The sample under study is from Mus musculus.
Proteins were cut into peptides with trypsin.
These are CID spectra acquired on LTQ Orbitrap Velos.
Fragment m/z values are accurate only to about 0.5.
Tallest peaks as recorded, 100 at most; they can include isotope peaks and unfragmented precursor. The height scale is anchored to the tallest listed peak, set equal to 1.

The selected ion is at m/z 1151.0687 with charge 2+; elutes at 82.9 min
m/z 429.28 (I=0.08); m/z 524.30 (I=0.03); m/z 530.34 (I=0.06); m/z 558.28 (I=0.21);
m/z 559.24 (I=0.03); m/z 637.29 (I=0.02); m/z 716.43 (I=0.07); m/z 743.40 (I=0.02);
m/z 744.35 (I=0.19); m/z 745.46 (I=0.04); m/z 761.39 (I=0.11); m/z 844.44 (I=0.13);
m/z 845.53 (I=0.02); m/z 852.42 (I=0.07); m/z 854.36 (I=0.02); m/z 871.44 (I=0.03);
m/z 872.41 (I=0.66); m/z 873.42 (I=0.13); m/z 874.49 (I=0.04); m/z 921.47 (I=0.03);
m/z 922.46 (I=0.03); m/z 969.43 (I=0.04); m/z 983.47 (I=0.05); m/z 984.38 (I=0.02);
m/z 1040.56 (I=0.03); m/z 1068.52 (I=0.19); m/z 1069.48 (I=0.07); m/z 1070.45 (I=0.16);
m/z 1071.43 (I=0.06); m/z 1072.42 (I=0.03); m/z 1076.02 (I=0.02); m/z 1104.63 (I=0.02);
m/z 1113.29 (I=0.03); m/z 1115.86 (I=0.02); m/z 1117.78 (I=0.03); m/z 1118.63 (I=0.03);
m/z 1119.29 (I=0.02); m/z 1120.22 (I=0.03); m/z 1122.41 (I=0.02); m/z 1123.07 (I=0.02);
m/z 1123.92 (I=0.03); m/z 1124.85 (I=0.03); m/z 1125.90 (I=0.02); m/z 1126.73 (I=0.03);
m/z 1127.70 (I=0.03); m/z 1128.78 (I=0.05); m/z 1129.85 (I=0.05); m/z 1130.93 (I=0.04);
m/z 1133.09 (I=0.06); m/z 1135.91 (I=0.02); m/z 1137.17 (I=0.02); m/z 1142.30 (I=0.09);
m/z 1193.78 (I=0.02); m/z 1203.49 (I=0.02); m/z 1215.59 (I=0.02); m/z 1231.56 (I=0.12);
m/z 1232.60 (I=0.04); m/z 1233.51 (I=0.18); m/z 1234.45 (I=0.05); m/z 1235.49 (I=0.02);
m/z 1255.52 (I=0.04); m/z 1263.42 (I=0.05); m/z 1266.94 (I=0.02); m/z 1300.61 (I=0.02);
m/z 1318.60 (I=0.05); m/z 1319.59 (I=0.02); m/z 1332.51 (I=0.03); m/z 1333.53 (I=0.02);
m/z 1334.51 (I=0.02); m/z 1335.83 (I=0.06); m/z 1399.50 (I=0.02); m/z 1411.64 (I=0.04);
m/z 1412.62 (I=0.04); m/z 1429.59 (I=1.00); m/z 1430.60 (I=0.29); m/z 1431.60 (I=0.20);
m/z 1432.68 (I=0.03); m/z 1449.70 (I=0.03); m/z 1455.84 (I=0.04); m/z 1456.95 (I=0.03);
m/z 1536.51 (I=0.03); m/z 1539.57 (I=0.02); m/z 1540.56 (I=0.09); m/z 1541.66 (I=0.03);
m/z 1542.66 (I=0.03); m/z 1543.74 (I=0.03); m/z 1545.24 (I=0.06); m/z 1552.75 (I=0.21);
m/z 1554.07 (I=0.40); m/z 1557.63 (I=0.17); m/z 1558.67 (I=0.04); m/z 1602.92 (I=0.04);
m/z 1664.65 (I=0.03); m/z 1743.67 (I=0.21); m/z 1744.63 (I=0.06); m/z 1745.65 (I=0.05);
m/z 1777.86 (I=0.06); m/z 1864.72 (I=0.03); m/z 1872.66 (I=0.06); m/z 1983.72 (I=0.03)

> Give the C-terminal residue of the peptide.
R, that is, arginine.

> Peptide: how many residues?
The peptide has 17 residues.

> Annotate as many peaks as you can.
ion	m/z
y4+	524.30
y5+ +L	637.29
y7+ +SQ	852.42
y8+ +M	983.47
y9+ +S	1070.45
y10+ +Y	1233.51
y11+ +V	1332.51
y12+ +P	1429.59
y13+ +Q	1557.63
y14+ +W	1743.67
b2+ +(tmt)-AQ	429.28
b3+ +E	558.28
b4+ +W	744.35
b5+ +Q	872.41
b6+ +P	969.43
b7+ +V	1068.52
b8+ +Y	1231.56
b9+ +S	1318.60
b10+ +M	1449.70
b12+ +SQ	1664.65
b13+ +L	1777.86
b14+ +S	1864.72
y10-H2O+	1215.59
y12-H2O+	1411.64
b5-H2O+	854.36
b9-H2O+	1300.61
a3+	530.34
a4+	716.43
a5+	844.44
a7+	1040.56
precursor-H2O++	1142.30
b3+ M+1	559.24
b4+ M+1	745.46
b5+ M+1	873.42
y8+ M+1	984.38
b7+ M+1	1069.48
y9+ M+1	1071.43
b8+ M+1	1232.60
y10+ M+1	1234.45
b9+ M+1	1319.59
y11+ M+1	1333.53
y12+ M+1	1430.60
y13+ M+1	1558.67
y14+ M+1	1744.63

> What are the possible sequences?
(tmt)-AQEWQPVYSMSQLSFDR [0.99]

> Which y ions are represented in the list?
y4, y5, y7, y8, y9, y10, y11, y12, y13 and y14.